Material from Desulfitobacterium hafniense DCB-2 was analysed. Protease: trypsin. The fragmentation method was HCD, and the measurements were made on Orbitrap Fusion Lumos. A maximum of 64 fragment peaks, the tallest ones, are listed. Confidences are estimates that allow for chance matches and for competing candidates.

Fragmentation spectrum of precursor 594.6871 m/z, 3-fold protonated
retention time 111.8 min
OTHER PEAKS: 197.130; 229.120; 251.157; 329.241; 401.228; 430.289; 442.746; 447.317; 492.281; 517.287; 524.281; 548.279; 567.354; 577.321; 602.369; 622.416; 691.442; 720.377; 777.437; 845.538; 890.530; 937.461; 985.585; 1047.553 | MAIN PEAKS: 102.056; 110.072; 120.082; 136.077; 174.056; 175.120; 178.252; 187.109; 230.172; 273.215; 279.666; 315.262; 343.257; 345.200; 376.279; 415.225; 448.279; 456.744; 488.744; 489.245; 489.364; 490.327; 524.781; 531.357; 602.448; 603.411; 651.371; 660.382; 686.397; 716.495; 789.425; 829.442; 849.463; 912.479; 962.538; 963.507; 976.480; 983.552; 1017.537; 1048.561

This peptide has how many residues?
11 residues.

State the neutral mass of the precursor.
1781.039 Da; that is (m/z − 1.00728) times 3.

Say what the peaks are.
immonium E (102.06); immonium Y (136.08); tag ion (230.17); a1 (315.26); b1 (343.26); y1 (376.28); y2 (489.36); y3 (602.45); b4 (660.38); b5 (789.43); b7 (1017.54)

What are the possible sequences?
  (tmt)-LTSEEIDYLLK(tmt)	very high

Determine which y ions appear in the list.
y1, y2 and y3.

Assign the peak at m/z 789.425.
Peak m/z 789.425 -> b5: the first 5 residues (LTSEE), charge 1+.

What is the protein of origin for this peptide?
Uncharacterized protein (Dhaf_0385, B8G1S9), residues 8 to 18.